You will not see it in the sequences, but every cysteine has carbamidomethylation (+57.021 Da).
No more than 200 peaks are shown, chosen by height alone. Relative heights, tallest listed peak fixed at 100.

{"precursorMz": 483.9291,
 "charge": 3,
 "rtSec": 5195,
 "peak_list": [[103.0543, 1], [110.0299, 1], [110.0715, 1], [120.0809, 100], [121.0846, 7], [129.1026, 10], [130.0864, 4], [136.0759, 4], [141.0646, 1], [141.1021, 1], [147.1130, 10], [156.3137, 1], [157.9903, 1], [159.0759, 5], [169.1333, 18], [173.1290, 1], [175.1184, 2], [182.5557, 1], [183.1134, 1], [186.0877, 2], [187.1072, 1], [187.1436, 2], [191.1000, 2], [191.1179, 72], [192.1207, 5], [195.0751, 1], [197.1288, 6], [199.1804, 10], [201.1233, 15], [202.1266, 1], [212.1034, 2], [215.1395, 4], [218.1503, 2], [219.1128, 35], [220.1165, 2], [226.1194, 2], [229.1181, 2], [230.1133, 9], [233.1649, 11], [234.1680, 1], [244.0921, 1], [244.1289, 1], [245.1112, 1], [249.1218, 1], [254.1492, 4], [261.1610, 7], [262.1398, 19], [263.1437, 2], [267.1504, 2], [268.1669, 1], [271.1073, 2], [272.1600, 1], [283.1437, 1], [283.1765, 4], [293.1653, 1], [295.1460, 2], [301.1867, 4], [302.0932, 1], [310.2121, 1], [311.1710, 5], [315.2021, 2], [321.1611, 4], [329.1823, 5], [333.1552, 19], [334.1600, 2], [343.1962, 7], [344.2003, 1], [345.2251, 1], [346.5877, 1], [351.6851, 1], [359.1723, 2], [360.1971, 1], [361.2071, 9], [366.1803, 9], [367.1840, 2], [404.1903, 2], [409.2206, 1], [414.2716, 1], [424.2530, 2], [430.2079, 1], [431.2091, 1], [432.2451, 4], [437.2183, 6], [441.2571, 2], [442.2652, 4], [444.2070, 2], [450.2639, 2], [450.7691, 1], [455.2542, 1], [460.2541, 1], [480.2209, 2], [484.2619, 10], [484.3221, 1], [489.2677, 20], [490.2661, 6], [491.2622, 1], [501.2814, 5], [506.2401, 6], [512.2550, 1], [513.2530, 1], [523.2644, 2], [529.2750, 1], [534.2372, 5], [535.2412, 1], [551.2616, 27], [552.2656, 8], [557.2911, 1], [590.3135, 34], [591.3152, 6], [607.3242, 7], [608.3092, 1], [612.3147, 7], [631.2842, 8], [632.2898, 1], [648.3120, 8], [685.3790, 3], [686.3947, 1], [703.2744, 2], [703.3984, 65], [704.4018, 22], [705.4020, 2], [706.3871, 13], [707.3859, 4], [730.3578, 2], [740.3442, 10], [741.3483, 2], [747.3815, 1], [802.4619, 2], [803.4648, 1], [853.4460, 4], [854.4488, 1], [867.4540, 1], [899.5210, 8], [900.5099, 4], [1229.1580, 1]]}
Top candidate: AFFANPVLTGAVDK, 0.99
Modified residues: none | Molecular formula: C68H104N16O19 | Calculated monoisotopic mass: 1448.7664 Da | Mass error: -0.6 ppm | Matched intensity: 75% | Cleavages seen: 12 of 13 | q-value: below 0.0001 | Source protein: 2,3-bisphosphoglycerate-independent phosphoglycerate mutase (gpmI, Q8XDE9) | Residues: 92-105 | Protein's organism: Escherichia coli | Precursor neutral mass: 1448.765 Da | Order taken from the database: A1-F2
Fragment matches:
  120.0809 imm F
  121.0846 imm F iso1
  129.1026 y1-H2O
  130.0864 y1-NH3
  141.0646 int TG-H2O
  147.1130 y1
  159.0759 int TG
  169.1333 int PV-CO
  186.0877 int AN
  187.1436 int LT-CO
  191.1179 a2
  192.1207 a2 iso1
  197.1288 int PV
  212.1034 int NP
  215.1395 int LT
  219.1128 b2
  220.1165 b2 iso1
  230.1133 int TGA
  244.1289 y2-H2O
  245.1112 y2-NH3
  254.1492 int LTG-H2O
  262.1398 y2
  263.1437 y2 iso1
  267.1504 int FF-CO
  272.1600 int LTG
  295.1460 int FF
  310.2121 int PVL
  311.1710 int NPV
  329.1823 int TGAV
  333.1552 int FAN
  334.1600 int FAN iso1
  343.1962 y3-H2O
  344.2003 y3-H2O iso1
  361.2071 y3
  366.1803 b3
  367.1840 b3 iso1
  409.2206 a4
  424.2530 int NPVL
  430.2079 int FANP
  432.2451 y4
  437.2183 b4
  441.2571 y9-H2O^2
  450.2639 y9^2
  450.7691 y9^2 iso1
  480.2209 int FFAN
  489.2677 y5
  523.2644 a5
  534.2372 b5-NH3
  535.2412 b5-NH3 iso1
  551.2616 b5
  552.2656 b5 iso1
  590.3135 y6
  591.3152 y6 iso1
  631.2842 b6-NH3
  632.2898 b6-NH3 iso1
  648.3120 b6
  703.3984 y7
  704.4018 y7 iso1
  705.4020 y7 iso2
  730.3578 b7-NH3
  747.3815 b7
  802.4619 y8
  803.4648 y8 iso1
  899.5210 y9

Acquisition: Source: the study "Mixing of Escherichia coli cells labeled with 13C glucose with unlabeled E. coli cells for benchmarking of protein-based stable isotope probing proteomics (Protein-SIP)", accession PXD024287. The material is from Escherichia coli. Benchmark for protein-based stable isotope probing (Protein-SIP) algorithms. Escherichia coli was grown to near-complete labeling on M9 glucose in which 1% or 10% of the glucose was single-carbon (13C2) or fully labeled (13C1-6) 13C glucose, in triplicate cultures. Labeled cells were then mixed with unlabeled cells at fixed ratios (50% to 99% unlabeled) to test quantification of partial labeling. Sample details: strain: K-12; material: cell pellet; medium: M9 minimal medium with glucose. Enzymatic digestion was performed using trypsin. Tandem mass spectra were obtained on Q Exactive Plus by means of HCD fragmentation.